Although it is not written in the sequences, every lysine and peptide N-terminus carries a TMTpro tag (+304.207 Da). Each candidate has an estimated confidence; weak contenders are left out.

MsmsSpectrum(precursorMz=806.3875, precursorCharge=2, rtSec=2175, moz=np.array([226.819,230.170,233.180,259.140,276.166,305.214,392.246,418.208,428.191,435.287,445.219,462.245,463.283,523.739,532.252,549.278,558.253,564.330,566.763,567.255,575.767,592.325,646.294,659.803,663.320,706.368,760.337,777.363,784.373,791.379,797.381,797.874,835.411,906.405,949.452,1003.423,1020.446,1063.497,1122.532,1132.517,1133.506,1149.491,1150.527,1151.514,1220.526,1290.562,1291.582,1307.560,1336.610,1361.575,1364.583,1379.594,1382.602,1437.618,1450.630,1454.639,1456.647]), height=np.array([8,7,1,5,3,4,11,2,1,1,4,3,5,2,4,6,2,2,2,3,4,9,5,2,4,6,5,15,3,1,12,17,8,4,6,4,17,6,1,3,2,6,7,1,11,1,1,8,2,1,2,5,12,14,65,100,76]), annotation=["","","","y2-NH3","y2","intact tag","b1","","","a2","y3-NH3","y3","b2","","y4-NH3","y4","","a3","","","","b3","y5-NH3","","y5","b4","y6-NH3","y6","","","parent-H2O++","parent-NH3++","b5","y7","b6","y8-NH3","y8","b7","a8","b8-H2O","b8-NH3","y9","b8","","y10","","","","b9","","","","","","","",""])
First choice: SAENENNSWTR
Match probability: 0.99
Modifications: only the fixed ones; Chemical formula: C60[13C]7H103N19[15N]2O25; Theoretical neutral mass: 1610.7610 Da; Matched intensity: 38%; Backbone bonds with an ion: 9 of 10; Neutral mass: 1610.760 Da; Cleavage: one end was not made by the enzyme; Stretches of unproven order: T10-R11

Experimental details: Digestion protease: trypsin. Data were collected on Orbitrap Fusion Lumos.